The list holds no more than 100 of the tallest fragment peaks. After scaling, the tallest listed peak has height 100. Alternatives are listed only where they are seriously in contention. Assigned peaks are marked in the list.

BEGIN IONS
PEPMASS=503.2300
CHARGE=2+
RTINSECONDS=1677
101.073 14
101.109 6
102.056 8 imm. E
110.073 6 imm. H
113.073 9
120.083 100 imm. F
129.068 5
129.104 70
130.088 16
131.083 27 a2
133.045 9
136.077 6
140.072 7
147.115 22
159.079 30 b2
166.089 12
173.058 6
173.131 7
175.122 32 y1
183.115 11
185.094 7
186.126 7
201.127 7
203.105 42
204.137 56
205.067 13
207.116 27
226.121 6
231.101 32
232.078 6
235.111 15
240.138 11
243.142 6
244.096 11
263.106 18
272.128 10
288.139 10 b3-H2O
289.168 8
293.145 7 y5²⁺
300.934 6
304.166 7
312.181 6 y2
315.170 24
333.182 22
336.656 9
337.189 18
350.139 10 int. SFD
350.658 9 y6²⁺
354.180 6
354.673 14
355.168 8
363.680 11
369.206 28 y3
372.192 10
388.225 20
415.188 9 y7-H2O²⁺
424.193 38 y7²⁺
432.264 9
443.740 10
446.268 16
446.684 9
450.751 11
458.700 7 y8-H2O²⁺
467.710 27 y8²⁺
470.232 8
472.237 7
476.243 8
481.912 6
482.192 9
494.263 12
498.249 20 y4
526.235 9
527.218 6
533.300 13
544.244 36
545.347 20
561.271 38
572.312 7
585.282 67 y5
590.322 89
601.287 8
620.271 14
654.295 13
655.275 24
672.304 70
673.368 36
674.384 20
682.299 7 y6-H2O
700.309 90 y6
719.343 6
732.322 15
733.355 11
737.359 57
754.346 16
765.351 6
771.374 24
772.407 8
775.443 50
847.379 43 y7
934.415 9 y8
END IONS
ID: ASFDSEGHR [99%]
Molecular formula: C41H60N14O16
Calculated mass: 1004.4312 Da
Intensity explained: 31%
Cleavages seen: 8 of 8
Termini: one end was not made by the enzyme
Stretches of unproven order: none

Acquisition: The sample: material: bacterial cells; medium: meat simulation medium; time: exponential growth phase. Proteins were cut into peptides with trypsin. Spectra from Q Exactive HF-X, fragmentation method HCD.